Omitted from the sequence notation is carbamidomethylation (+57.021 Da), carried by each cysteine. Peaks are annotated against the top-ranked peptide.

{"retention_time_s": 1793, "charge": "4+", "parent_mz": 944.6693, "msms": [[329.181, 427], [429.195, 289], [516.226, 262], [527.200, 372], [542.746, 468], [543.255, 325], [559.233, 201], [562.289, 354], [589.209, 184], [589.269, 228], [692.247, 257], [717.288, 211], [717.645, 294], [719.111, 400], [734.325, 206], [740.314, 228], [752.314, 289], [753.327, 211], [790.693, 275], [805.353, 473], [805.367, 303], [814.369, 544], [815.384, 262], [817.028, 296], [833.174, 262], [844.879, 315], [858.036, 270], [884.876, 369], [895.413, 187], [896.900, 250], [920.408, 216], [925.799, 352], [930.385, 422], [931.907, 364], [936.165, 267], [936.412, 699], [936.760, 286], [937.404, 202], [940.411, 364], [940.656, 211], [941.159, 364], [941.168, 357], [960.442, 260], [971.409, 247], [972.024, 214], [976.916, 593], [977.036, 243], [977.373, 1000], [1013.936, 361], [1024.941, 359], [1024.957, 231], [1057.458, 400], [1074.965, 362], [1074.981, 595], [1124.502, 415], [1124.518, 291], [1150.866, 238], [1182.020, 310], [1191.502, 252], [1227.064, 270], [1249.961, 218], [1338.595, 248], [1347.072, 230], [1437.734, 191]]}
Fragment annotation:
844.879,y15^2
1074.965,y19^2
1124.502,y20^2 +V
817.028,y22^3 +SN
329.181,b3 +QIS
971.409,b8
1057.458,b28^3
940.411,prec-NH3^4
940.656,prec-NH3^4 13C
Potential peptides:
- QISYNYSDLDQSNVTEETPEGEEHHPVADTENK, fairly high, 90%
PTMs: none
Precursor mass error: +2.0 ppm
Intensity explained: 15%
Cleavages seen: 7 of 32
Residues whose order the peaks leave open: Q1-S3, Y4-D8, L9-Q11, S12-N13, T15-T18, P19-A28, D29-K33

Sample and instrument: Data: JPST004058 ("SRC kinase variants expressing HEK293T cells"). The sample analysed here came from Homo sapiens. The sample: strain: HEK293T; material: cell lysate; extract: TiO2 phosphopeptide enrichment. Proteolytic enzyme: trypsin.